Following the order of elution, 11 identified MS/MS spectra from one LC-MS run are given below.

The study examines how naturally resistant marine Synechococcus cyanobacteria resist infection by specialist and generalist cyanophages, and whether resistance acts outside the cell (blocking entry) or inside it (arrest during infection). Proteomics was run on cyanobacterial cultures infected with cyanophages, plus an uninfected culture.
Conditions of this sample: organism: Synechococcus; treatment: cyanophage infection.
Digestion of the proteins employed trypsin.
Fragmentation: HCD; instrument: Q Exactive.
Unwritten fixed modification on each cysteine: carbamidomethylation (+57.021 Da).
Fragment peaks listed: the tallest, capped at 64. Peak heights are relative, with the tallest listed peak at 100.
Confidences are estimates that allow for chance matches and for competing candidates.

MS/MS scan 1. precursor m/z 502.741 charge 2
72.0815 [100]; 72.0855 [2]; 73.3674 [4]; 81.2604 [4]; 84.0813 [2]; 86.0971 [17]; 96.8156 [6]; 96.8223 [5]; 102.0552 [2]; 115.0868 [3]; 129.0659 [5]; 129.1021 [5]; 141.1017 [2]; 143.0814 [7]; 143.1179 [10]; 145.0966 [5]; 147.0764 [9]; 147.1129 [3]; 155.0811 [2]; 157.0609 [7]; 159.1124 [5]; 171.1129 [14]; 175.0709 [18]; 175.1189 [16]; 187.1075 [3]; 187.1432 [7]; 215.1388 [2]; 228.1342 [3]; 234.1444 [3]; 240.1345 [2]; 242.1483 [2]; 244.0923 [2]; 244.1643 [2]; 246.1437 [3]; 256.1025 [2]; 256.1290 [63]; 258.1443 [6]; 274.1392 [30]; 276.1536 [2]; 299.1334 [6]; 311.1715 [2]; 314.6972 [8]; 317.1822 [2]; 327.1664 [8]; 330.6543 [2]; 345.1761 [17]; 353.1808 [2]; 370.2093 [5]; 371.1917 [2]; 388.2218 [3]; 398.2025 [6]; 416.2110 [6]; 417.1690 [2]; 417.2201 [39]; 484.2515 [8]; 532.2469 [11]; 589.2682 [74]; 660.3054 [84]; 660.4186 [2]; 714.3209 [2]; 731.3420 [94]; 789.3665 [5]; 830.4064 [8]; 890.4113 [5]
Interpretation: SSVAAGDGANR, 99%
Elemental formula: C38H65N15O17
Identified fragments: y1 at 175.1189, y4 at 417.2201, y5 at 532.2469, y6 at 589.2682, y7 at 660.3054, y7 2+ at 330.6543, y8 at 731.3420, y9 at 830.4064, b2 at 175.0709, b3 at 274.1392, b4 at 345.1761, b5 at 416.2110, y8-NH3 at 714.3209, b2-H2O at 157.0609, b3-H2O at 256.1290, b4-H2O at 327.1664, b5-H2O at 398.2025, a2 at 147.0764, a3 at 246.1437, a4 at 317.1822, int AA-CO at 115.0868, int AG at 129.0659, int AA at 143.0814, int VA-CO at 143.1179, int SV-CO at 159.1124, int VA at 171.1129, int SV at 187.1075, int SVA-H2O at 240.1345, int VAA at 242.1483, int AGD at 244.0923, int SVA at 258.1443, immonium V at 72.0815

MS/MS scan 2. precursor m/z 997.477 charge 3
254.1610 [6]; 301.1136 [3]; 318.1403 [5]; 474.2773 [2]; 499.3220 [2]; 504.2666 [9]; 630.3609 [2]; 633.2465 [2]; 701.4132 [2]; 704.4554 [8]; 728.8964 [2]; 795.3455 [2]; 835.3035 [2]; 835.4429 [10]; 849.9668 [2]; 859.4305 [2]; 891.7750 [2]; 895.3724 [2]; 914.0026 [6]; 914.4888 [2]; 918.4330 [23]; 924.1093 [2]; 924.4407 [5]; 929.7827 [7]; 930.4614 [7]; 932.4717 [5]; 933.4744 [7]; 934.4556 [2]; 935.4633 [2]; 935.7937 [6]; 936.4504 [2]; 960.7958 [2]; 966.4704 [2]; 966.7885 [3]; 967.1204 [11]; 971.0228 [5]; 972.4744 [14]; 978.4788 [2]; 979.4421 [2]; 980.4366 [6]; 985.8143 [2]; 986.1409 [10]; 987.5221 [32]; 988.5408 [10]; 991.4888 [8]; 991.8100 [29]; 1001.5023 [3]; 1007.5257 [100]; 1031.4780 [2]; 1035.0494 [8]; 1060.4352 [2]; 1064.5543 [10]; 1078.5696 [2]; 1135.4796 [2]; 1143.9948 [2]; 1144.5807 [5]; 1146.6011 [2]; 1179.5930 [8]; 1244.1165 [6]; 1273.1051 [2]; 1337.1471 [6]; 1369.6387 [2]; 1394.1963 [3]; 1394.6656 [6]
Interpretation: RPKPPKPPVNSEENKQNQSSDEGENQG, 90%
Elemental formula: C122H196N40O48
Identified fragments: y3 at 318.1403, y6 at 633.2465, y8 at 835.3035, y21 2+ at 1143.9948, b2 at 254.1610, b6 at 704.4554, b9 2+ at 499.3220, b13 2+ at 728.8964, b15 2+ at 849.9668, b16 2+ at 914.0026, b17 2+ at 971.0228, b18 2+ at 1035.0494, b19 2+ at 1078.5696, b21 2+ at 1179.5930, b22 2+ at 1244.1165, b24 2+ at 1337.1471, y3-NH3 at 301.1136, y21-NH3 2+ at 1135.4796, precursor-NH3 3+ at 991.8100

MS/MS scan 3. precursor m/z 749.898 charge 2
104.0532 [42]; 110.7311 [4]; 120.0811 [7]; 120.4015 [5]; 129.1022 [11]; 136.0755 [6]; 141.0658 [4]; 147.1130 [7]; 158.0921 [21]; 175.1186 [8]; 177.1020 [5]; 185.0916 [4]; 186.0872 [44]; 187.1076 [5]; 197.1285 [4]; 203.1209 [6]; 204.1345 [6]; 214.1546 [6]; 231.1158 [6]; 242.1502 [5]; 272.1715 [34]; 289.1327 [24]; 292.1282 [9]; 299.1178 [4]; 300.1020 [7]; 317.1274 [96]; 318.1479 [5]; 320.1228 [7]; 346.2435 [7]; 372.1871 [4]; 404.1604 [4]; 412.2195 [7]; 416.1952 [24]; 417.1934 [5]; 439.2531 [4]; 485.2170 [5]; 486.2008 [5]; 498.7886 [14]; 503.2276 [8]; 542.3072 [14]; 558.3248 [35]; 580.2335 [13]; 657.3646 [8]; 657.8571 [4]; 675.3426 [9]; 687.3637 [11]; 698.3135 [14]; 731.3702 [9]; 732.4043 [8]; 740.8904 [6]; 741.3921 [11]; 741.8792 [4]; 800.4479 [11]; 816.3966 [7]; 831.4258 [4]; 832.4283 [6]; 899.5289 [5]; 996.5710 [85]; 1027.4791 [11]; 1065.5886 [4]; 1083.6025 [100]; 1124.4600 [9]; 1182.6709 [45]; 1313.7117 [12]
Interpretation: NAMVSPVLEPDAKK, 99%
Elemental formula: C65H111N17O21S
Identified fragments: y1 at 147.1130, y3 at 346.2435, y5 at 558.3248, y6 at 687.3637, y7 at 800.4479, y9 at 996.5710, y9 2+ at 498.7886, y10 at 1083.6025, y10 2+ at 542.3072, y11 at 1182.6709, y12 at 1313.7117, y12 2+ at 657.3646, b2 at 186.0872, b3 at 317.1274, b4 at 416.1952, b5 at 503.2276, y1-H2O at 129.1022, y10-H2O at 1065.5886, b3-H2O at 299.1178, b3-NH3 at 300.1020, b5-H2O at 485.2170, b5-NH3 at 486.2008, a2 at 158.0921, a3 at 289.1327, precursor-H2O 2+ at 740.8904, precursor-NH3 2+ at 741.3921, int SP at 185.0916, int VS at 187.1076, int PV at 197.1285, int MV-CO at 203.1209, int MV at 231.1158, int MVS at 318.1479, int PDAK at 412.2195, int PVLE at 439.2531, immonium M at 104.0532

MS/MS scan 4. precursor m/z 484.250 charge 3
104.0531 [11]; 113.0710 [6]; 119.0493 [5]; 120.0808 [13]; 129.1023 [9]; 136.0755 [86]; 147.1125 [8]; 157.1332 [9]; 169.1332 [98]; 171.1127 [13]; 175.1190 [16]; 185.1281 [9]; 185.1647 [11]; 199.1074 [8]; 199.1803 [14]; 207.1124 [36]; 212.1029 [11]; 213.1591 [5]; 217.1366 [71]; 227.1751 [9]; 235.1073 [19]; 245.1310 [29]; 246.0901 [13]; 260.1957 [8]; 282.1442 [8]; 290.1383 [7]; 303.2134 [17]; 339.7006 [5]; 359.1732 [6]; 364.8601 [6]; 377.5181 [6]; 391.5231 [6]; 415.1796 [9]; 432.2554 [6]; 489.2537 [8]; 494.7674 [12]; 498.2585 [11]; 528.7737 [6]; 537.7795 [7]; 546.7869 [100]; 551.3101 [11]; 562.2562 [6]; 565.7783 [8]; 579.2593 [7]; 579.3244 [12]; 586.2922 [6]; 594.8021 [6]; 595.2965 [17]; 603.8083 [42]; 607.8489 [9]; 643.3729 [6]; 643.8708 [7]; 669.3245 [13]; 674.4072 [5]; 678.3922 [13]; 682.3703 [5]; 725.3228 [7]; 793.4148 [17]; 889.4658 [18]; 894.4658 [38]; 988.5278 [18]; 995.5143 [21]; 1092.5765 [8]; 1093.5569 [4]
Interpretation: LMNPTTDVFEKR, 99%
Elemental formula: C63H103N17O20S
Identified fragments: y1 at 175.1190, y2 at 303.2134, y3 at 432.2554, y4 at 579.3244, y5 at 678.3922, y5 2+ at 339.7006, y6 at 793.4148, y7 at 894.4658, y8 at 995.5143, y8 2+ at 498.2585, y9 at 1092.5765, y9 2+ at 546.7869, y9 3+ at 364.8601, y10 2+ at 603.8083, y11 2+ at 669.3245, b2 at 245.1310, b3 at 359.1732, y8-H2O 2+ at 489.2537, y9-H2O 2+ at 537.7795, y10-H2O 2+ at 594.8021, y10-NH3 2+ at 595.2965, a2 at 217.1366, int PT-CO at 171.1127, int PT at 199.1074, int NP at 212.1029, int MN at 246.0901, int PTTD at 415.1796, immonium M at 104.0531, immonium F at 120.0808

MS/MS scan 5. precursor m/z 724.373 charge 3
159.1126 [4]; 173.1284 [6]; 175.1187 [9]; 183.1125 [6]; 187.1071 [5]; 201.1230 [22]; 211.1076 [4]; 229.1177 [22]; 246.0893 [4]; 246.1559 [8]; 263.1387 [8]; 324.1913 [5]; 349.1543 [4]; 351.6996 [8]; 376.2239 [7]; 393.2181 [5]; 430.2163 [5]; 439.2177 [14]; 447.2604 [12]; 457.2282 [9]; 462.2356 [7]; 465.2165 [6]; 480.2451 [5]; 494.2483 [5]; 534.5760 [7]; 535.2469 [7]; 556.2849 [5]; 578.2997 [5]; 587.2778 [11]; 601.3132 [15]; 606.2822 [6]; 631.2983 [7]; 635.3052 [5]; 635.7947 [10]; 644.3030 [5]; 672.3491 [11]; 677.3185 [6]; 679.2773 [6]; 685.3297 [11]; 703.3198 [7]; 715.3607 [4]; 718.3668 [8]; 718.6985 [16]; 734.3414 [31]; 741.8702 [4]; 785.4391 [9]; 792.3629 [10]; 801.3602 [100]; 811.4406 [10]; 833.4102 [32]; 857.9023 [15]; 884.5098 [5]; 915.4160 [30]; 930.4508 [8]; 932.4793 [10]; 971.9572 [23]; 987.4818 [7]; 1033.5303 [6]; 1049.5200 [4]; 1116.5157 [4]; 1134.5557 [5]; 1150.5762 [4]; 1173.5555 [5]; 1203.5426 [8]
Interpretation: QGQQLHLESHEVIAPMPTR, 90%
Elemental formula: C93H151N29O29S
Identified fragments: y1 at 175.1187, y5 at 601.3132, y6 at 672.3491, y7 at 785.4391, y7 2+ at 393.2181, y8 at 884.5098, b11 2+ at 644.3030, b11-H2O 2+ at 635.3052, b11-NH3 2+ at 635.7947, b12-NH3 2+ at 685.3297, b13-NH3 2+ at 741.8702, precursor-H2O 3+ at 718.3668, precursor-NH3 3+ at 718.6985

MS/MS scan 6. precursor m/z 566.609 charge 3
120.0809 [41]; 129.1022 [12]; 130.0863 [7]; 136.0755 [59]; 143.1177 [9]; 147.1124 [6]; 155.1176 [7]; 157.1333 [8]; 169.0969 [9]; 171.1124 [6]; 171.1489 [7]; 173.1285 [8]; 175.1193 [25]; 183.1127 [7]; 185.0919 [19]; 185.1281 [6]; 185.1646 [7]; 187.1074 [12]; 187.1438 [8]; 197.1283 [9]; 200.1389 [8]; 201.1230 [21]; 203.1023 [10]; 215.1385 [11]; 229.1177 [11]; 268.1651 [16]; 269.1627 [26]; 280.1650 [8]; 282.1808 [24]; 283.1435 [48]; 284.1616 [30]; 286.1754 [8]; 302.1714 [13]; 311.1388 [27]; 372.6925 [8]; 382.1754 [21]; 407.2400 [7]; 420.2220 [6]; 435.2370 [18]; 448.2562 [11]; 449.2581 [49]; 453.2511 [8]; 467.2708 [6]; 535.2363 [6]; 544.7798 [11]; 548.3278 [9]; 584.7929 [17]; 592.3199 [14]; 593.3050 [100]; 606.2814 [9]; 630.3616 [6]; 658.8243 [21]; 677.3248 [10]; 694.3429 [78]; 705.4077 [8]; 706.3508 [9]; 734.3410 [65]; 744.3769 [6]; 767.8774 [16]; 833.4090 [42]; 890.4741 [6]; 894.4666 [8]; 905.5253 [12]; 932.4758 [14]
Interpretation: YFAMPPMSLEEARR, 90%
Elemental formula: C75H116N20O21S2
Identified fragments: y1 at 175.1193, y9 2+ at 544.7798, y10 2+ at 593.3050, y11 2+ at 658.8243, y12 2+ at 694.3429, y13 2+ at 767.8774, b2 at 311.1388, b3 at 382.1754, y10-NH3 2+ at 584.7929, a2 at 283.1435, int SL-CO at 173.1285, int SL-H2O at 183.1127, int SL at 201.1230, immonium F at 120.0809, immonium Y at 136.0755

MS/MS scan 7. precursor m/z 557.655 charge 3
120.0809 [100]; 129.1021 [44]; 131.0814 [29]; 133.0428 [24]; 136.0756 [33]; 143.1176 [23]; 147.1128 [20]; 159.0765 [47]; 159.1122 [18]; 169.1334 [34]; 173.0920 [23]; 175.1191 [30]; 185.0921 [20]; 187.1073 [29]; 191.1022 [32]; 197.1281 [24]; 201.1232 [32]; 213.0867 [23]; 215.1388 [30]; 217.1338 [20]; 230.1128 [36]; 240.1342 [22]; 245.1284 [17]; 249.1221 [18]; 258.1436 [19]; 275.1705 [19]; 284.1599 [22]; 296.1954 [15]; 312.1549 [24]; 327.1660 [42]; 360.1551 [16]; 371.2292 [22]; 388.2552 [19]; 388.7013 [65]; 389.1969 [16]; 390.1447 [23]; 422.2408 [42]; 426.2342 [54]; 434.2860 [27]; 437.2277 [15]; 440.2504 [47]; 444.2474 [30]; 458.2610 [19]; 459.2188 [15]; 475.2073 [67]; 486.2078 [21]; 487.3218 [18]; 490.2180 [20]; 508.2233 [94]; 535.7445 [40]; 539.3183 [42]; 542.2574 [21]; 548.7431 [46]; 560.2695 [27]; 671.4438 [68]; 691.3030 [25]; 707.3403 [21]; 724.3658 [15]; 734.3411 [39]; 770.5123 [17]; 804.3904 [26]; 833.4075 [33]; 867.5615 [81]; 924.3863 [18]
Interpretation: TGEQM(ox)KIPVLAVIGAK, 99%
Elemental formula: C74H131N19O22S
Identified fragments: y1 at 147.1128, y3 at 275.1705, y4 at 388.2552, y5 at 487.3218, y7 at 671.4438, y8 at 770.5123, y9 at 867.5615, y9 2+ at 434.2860, b2 at 159.0765, b6 at 691.3030, b7 at 804.3904, y1-H2O at 129.1021, y2-NH3 at 201.1232, y3-NH3 at 258.1436, y4-NH3 at 371.2292, a2 at 131.0814

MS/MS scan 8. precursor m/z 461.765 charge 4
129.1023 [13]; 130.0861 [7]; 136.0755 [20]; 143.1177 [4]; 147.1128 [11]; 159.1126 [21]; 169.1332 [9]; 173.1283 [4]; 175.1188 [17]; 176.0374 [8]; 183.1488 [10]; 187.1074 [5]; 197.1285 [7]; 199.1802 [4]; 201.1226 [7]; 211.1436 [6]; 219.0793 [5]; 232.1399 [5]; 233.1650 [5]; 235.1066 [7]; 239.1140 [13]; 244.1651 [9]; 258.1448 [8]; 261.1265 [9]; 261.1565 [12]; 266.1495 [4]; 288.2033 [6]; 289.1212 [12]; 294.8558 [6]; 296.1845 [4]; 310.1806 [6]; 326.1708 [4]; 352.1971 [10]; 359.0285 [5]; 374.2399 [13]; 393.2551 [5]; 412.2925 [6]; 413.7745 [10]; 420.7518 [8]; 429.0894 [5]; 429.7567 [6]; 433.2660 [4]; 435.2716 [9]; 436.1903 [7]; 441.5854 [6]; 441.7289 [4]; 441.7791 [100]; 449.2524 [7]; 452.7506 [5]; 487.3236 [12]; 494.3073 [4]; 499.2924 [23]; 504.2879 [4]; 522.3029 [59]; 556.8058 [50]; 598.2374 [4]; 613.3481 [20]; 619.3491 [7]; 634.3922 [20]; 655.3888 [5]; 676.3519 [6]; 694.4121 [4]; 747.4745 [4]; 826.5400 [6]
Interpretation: THLLGPLDDPIEVLRR, 99%
Elemental formula: C82H138N24O24
Identified fragments: y1 at 175.1188, y6 2+ at 393.2551, y7 2+ at 441.7791, y7 3+ at 294.8558, y8 2+ at 499.2924, y9 2+ at 556.8058, y10 2+ at 613.3481, y11 3+ at 441.5854, b2 at 239.1140, b3 at 352.1971, b5 at 522.3029, b6 2+ at 310.1806, y5-NH3 at 655.3888, y7-NH3 2+ at 433.2660, b5-H2O at 504.2879, a5 at 494.3073, int PL-CO at 183.1488, int PL at 211.1436, int PLD at 326.1708

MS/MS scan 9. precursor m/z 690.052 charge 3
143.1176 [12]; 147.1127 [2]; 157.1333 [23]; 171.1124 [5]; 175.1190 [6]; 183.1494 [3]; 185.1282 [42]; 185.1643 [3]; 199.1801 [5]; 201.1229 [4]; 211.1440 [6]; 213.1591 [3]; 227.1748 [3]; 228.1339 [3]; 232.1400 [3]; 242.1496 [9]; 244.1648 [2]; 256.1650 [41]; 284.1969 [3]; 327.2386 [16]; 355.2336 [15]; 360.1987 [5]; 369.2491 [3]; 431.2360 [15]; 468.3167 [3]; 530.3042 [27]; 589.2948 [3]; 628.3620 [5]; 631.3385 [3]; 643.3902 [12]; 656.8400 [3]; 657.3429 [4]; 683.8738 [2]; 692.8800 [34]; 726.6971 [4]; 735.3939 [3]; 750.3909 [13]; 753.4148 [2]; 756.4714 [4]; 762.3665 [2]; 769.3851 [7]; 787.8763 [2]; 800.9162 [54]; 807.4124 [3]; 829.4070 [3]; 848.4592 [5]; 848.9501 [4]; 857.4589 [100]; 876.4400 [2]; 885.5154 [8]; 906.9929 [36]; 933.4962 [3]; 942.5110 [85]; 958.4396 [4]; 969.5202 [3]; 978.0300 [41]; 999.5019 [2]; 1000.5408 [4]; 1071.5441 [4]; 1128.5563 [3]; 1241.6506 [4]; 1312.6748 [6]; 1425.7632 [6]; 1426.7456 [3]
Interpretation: IAAVLTDERVDELIVAQGR, 99%
Elemental formula: C89H154N26O30
Identified fragments: y1 at 175.1190, y2 at 232.1400, y3 at 360.1987, y4 at 431.2360, y5 at 530.3042, y6 at 643.3902, y7 at 756.4714, y8 at 885.5154, y9 at 1000.5408, y11 2+ at 628.3620, y12 2+ at 692.8800, y13 2+ at 750.3909, y14 2+ at 800.9162, y15 2+ at 857.4589, y16 2+ at 906.9929, y17 2+ at 942.5110, y18 2+ at 978.0300, b2 at 185.1282, b3 at 256.1650, b4 at 355.2336, b5 at 468.3167, b12 at 1312.6748, b12 2+ at 656.8400, b13 at 1425.7632, y12-H2O 2+ at 683.8738, y15-H2O 2+ at 848.4592, y15-NH3 2+ at 848.9501, a2 at 157.1333, a4 at 327.2386, int AV-CO at 143.1176, int AV at 171.1124, int VL-CO at 185.1643, int LI-CO at 199.1801, int VL at 213.1591, int LI at 227.1748, int AAV at 242.1496, int AVL at 284.1969, b12 2+ isotope at 657.3429

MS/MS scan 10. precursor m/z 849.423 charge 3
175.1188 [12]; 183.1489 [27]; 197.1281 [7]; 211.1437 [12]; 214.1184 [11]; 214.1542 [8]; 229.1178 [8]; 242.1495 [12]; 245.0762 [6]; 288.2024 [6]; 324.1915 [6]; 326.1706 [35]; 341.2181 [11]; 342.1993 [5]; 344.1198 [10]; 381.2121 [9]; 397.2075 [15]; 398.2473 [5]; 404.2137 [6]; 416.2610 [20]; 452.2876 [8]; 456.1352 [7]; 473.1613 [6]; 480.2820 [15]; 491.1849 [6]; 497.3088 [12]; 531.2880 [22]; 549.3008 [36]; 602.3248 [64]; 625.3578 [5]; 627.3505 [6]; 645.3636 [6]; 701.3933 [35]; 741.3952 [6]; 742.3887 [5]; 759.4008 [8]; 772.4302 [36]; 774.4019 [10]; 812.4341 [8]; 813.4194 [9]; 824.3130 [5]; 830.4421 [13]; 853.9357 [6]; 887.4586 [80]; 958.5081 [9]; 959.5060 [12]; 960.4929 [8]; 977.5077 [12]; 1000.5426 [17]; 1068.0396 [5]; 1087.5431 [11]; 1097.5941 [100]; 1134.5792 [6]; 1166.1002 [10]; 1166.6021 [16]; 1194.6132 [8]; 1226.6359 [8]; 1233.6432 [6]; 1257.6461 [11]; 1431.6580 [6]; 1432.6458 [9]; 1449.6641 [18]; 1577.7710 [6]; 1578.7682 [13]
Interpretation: QLVGVFDAFGGNDEPIDAVADQLR, 99%
Elemental formula: C112H172N30O38
Identified fragments: y1 at 175.1188, y2 at 288.2024, y3 at 416.2610, y4 at 531.2880, y5 at 602.3248, y6 at 701.3933, y7 at 772.4302, y8 at 887.4586, y9 at 1000.5426, y10 at 1097.5941, y10 2+ at 549.3008, y11 at 1226.6359, b2 at 242.1495, b3 at 341.2181, b5 at 497.3088, b7 at 759.4008, b8 at 830.4421, b9 at 977.5077, b14 at 1449.6641, y3-H2O at 398.2473, y6-H2O 2+ at 342.1993, b3-NH3 at 324.1915, b4-NH3 at 381.2121, b5-NH3 at 480.2820, b6-NH3 at 627.3505, b7-H2O at 741.3952, b8-H2O at 812.4341, b8-NH3 at 813.4194, b9-H2O at 959.5060, b14-H2O at 1431.6580, b14-NH3 at 1432.6458, a2 at 214.1542, int PI-CO at 183.1489, int PI at 211.1437, int ID at 229.1178, int DE at 245.0762, int PID at 326.1706, int GGND at 344.1198, int PIDA at 397.2075

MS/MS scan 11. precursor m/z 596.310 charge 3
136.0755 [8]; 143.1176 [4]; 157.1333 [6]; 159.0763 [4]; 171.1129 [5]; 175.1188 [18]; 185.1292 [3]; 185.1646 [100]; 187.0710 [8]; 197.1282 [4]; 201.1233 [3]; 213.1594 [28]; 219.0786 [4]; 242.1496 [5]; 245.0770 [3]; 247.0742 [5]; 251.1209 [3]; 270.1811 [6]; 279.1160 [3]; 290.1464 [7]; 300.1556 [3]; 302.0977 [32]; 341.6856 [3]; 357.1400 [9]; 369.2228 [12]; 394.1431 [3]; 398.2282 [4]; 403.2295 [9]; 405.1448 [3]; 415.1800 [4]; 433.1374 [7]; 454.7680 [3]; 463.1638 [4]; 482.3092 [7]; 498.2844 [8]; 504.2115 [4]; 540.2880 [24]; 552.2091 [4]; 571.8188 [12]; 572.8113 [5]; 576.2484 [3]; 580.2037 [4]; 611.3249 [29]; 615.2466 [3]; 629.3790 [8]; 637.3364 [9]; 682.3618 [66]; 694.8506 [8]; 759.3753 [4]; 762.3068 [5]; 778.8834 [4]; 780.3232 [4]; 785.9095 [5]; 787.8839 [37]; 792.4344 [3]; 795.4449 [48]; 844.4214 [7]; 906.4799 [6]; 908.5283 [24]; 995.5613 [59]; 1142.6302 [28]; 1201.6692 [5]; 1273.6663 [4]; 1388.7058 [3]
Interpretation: VLGEDMFSLIAAHLDR, 99%
Elemental formula: C79H127N21O24S
Identified fragments: y1 at 175.1188, y2 at 290.1464, y3 at 403.2295, y4 at 540.2880, y5 at 611.3249, y6 at 682.3618, y6 2+ at 341.6856, y7 at 795.4449, y7 2+ at 398.2282, y8 at 908.5283, y8 2+ at 454.7680, y9 at 995.5613, y9 2+ at 498.2844, y10 at 1142.6302, y10 2+ at 571.8188, y11 at 1273.6663, y11 2+ at 637.3364, y12 at 1388.7058, y12 2+ at 694.8506, y13 2+ at 759.3753, y14 2+ at 787.8839, y15 2+ at 844.4214, b2 at 213.1594, b3 at 270.1811, y14-H2O 2+ at 778.8834, a2 at 185.1646, int LG-CO at 143.1176, int IA-CO at 157.1333, int GE-CO at 159.0763, int LG at 171.1129, int IA at 185.1292, int GE at 187.0710, int SL at 201.1233, int DM-CO at 219.0786, int ED at 245.0770, int DM at 247.0742, int MF-CO at 251.1209, int MF at 279.1160, int LGE at 300.1556, int GED at 302.0977, int DMF at 394.1431, int LGED at 415.1800, int GEDM at 433.1374